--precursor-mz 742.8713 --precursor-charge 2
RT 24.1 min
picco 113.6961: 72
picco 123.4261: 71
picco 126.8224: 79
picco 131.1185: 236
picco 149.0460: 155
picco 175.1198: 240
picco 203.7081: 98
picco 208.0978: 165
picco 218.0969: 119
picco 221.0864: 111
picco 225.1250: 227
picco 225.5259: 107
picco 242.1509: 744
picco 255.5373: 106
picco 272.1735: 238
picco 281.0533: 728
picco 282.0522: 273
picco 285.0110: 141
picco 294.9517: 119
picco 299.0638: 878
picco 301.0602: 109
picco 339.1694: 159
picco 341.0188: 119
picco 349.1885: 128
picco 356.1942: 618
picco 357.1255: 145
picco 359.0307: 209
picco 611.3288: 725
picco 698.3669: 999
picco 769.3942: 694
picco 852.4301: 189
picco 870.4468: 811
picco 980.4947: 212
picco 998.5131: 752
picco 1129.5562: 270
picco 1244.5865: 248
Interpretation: LQNMQTASGGPQPR
Conf.: near certain, 99%
Elemental formula: C60H101N21O21S
Calculated monoisotopic mass: 1483.7202 Da
Mass error: +5.3 ppm
Cleavages seen: 9 of 13
Species: Homo sapiens
Identified fragments: y1 +R = 175.1198; y2 +P = 272.1735; y6 = 611.3288; y7 +S = 698.3669; y8 +A = 769.3942; y9 +T = 870.4468; y10 +Q = 998.5131; y11 +M = 1129.5562; b2 +LQ = 242.1509; b3 +N = 356.1942; y9-H2O = 852.4301; y10-H2O = 980.4947; b2-NH3 = 225.1250; b3-NH3 = 339.1694

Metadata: Sampled organism(s): Homo sapiens. Fragmentation = HCD.